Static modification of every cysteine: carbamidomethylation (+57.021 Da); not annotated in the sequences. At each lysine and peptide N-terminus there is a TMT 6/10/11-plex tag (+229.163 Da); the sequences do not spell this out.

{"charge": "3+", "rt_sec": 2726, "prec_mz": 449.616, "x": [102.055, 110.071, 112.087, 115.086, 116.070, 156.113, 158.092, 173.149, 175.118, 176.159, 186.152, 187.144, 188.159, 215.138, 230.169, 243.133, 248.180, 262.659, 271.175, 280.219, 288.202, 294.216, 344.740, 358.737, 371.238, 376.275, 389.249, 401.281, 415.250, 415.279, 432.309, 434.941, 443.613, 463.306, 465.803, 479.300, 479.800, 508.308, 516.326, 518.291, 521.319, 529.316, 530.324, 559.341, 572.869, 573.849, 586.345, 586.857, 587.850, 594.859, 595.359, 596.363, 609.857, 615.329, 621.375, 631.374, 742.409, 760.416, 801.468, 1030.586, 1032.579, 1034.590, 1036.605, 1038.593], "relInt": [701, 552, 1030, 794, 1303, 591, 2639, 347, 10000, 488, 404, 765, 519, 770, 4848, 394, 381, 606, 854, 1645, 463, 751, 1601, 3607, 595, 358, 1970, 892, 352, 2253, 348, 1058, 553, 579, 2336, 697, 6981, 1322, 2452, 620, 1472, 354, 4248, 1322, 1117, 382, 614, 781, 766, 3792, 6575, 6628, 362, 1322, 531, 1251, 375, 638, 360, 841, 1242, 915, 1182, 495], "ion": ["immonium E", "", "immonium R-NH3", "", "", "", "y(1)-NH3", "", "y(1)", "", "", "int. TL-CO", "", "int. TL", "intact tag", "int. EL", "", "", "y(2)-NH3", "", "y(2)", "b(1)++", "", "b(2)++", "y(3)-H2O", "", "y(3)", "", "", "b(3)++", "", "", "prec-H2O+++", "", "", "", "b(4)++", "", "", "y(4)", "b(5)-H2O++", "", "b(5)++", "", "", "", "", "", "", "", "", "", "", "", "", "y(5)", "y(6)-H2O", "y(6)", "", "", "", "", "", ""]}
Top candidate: KELETLR, 0.99
Formula: C54[13C]8H109N13[15N]2O17
Share of listed intensity explained: 49%
Neutral mass: 1345.826 Da
Order taken from the database: none

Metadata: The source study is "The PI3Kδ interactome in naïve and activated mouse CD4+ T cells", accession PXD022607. Sampled organism(s): Mus musculus. Sample details: material: CD4+ T cell blasts; extract: streptavidin affinity purification; mixed: p110δ-AviTag vs control pull-down, unstimulated vs TCR-stimulated. The digestion used trypsin. Which instrument and fragmentation? Q Exactive Plus and HCD.